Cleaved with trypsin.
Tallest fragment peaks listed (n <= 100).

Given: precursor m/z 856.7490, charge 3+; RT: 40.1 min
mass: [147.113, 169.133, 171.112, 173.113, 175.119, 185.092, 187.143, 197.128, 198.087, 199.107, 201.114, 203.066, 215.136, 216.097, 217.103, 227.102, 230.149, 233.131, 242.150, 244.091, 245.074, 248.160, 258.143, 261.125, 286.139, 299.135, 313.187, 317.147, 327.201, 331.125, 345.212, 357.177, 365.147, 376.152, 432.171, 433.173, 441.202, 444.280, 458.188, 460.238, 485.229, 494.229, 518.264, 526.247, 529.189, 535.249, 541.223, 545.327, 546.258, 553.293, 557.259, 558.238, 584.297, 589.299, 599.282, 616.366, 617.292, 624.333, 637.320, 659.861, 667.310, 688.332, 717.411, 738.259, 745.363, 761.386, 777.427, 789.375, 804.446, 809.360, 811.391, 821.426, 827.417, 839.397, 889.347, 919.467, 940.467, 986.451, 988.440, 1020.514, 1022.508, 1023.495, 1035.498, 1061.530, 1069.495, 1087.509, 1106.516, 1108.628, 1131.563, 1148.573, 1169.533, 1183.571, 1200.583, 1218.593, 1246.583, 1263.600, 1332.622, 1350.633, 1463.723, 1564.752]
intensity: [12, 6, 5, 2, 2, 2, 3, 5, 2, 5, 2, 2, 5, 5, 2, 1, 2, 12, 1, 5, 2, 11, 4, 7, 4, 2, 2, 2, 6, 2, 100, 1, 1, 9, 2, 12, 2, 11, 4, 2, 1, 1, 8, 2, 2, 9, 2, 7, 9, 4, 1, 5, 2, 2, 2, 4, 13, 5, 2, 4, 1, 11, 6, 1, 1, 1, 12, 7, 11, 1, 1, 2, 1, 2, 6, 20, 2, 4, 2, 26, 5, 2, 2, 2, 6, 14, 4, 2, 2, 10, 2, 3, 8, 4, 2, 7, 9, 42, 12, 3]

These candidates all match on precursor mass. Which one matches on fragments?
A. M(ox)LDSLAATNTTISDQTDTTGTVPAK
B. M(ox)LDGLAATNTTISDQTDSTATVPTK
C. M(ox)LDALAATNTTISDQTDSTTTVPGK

Result: B, M(ox)LDGLAATNTTISDQTDSTATVPTK. Count the b and y ions that match: 4 for A, 25 for B and 4 for C.

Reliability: 99%
Ions assigned:
147.113	y1
248.160	y2
345.212	y3
173.113	y3²⁺
444.280	y4
545.327	y5
616.366	y6
717.411	y7
804.446	y8
919.467	y9
460.238	y9²⁺
1020.514	y10
1148.573	y11
1263.600	y12
1350.633	y13
1463.723	y14
1564.752	y15
261.125	b2
376.152	b3
433.173	b4
546.258	b5
617.292	b6
688.332	b7
789.375	b8
1218.593	b12
230.149	y2-H2O
327.201	y3-H2O
1131.563	y11-NH3
1246.583	y12-NH3
1332.622	y13-H2O
667.310	y13-NH3²⁺
197.128	b2-CH4SO
553.293	b6-CH4SO
599.282	b6-H2O
624.333	b7-CH4SO
940.467	b10-CH4SO
986.451	b10-H2O
1087.509	b11-H2O
1200.583	b12-H2O
233.131	a2
518.264	a5
589.299	a6
761.386	a8
171.112	int GL
187.143	int TI-CO
198.087	int TN-H2O
199.107	int PT
203.066	int SD
215.136	int TI
216.097	int TN
242.150	int GLA
244.091	int DQ
286.139	int LDG
313.187	int GLAA
331.125	int SDQ
357.177	int DGLA
432.171	int SDQT